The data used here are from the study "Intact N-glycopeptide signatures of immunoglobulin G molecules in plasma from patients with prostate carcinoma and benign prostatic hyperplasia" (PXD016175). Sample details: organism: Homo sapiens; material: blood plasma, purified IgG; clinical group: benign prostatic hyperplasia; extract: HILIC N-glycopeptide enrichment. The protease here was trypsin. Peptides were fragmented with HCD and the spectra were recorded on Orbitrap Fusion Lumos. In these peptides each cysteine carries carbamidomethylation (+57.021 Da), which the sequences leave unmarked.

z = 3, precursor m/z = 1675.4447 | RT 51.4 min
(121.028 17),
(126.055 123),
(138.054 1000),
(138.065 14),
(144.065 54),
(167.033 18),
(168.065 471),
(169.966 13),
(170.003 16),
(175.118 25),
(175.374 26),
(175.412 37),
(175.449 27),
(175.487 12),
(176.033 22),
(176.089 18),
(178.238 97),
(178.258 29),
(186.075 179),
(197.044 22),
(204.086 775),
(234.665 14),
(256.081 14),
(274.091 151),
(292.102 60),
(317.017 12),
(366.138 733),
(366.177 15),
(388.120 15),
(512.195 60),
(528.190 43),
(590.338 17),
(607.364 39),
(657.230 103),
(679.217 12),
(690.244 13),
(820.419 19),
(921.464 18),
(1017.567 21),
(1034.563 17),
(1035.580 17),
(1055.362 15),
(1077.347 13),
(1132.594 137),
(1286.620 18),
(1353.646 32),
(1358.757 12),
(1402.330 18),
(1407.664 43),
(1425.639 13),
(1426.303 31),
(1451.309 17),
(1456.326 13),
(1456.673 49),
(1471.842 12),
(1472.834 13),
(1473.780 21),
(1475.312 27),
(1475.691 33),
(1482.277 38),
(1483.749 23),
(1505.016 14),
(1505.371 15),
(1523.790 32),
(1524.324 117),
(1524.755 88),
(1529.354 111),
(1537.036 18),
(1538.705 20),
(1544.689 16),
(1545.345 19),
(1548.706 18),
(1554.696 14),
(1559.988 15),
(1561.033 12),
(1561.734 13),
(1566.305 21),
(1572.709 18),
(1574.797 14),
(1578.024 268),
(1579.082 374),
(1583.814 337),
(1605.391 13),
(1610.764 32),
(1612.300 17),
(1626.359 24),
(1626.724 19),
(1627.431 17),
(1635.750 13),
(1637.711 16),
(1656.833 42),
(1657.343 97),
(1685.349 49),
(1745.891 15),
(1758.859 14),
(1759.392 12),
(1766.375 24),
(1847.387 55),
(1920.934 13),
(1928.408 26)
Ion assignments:
ion	m/z
y1 +R	175.118
y7	820.419
y8 +T	921.464
y9 +L	1034.563
b5	607.364
b9	1017.567
b10 +D	1132.594
b12 +LL	1358.757
b13 +L	1471.842
y14-NH3	1475.691
b5-NH3	590.338
oxonium HexNAc fragment	138.054
oxonium HexNAc fragment	144.065
oxonium HexNAc-2H2O	168.065
oxonium HexNAc-H2O	186.075
oxonium HexNAc	204.086
oxonium NeuAc-H2O	274.091
oxonium NeuAc	292.102
oxonium HexHexNAc	366.138
oxonium HexHexNAcFuc	512.195
oxonium Hex2HexNAc	528.190
oxonium HexHexNAcNeuAc	657.230
Y0(2+)	1482.277
Y1(2+)	1583.814
Y2(2+)	1685.349
Y3(2+)	1766.375
b13 13C	1472.834
Proposed peptide: LSLHRPALEDLLLGSEAN(HexNAc4Hex5Fuc1NeuAc1)LTCTLTGLR picked at isotope +1
Probability: 0.90
Modifications: an N-glycan of composition HexNAc4Hex5Fuc1NeuAc1 on N18
Formula: C207H348N42O98S
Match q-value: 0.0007
Neutral mass: 5023.312 Da (M+1 peak)
Order not shown by the fragments: L1-R5, P6-E9, G14-N18, C21-L26